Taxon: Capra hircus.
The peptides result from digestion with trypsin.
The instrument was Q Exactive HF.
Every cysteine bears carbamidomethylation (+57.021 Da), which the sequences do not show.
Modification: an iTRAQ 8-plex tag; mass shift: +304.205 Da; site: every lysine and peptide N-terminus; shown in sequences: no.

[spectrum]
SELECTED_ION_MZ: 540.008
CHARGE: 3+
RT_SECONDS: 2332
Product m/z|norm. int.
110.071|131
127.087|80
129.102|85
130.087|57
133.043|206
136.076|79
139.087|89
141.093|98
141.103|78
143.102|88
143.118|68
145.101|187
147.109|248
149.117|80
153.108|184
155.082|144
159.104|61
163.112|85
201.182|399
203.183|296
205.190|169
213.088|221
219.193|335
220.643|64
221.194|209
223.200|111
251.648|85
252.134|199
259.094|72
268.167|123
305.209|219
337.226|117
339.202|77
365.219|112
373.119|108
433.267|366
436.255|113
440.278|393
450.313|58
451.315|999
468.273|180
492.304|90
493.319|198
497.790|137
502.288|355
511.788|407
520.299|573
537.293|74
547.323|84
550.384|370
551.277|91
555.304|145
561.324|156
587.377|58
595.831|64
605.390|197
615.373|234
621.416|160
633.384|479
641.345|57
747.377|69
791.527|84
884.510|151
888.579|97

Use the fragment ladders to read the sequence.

Precursor record: m/z 540.008 | charge 3+ | neutral mass 1617.002 Da.

Reading from the C-terminal end, the y series starts at water plus a proton (19.018):
y1 451.315: +432.297 = K(+304.21)
y2 550.384: +99.069 = V
y3 621.416: +71.032 = A
y5 791.527: +170.111 = a gap, perhaps A + V, or G + L/I
y6 888.579: +97.052 = P
Last y ion to MH+: 729.43 = residues left unassigned

With a proton (1.007) as the starting point, the b ladder from the N-terminus reads:
b1 433.267: +432.260 = Q with the terminal +304.21
b2 520.299: +87.032 = S
b3 633.384: +113.085 = L/I
b? 884.510: +251.126 = residues left unassigned

Across the two ladders, b 633.384 to the complement of y 888.579: 97.05 = P
Across the two ladders, b 884.510 to the complement of y 791.527: 57.02 = G
Across the two ladders, b 884.510 to the complement of y 621.416: 113.09 = L/I

Record: peptide QSLPPGLAVK, matched; mass 1617.008 Da, calculated. The ladders do not distinguish L from I.

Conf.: very high, 99%
Interpreted peaks: 252.134 [internal PPG], 305.209 [whole tag], 339.202 [internal PGLA], 365.219 [internal LPPG], 433.267 [b1], 436.255 [internal PPGLA], 451.315 [y1], 492.304 [a2], 493.319 [y7 2+], 502.288 [b2-H2O], 520.299 [b2], 550.384 [y2], 605.390 [a3], 615.373 [b3-H2O], 621.416 [y3], 633.384 [b3], 791.527 [y5], 884.510 [b6], 888.579 [y6]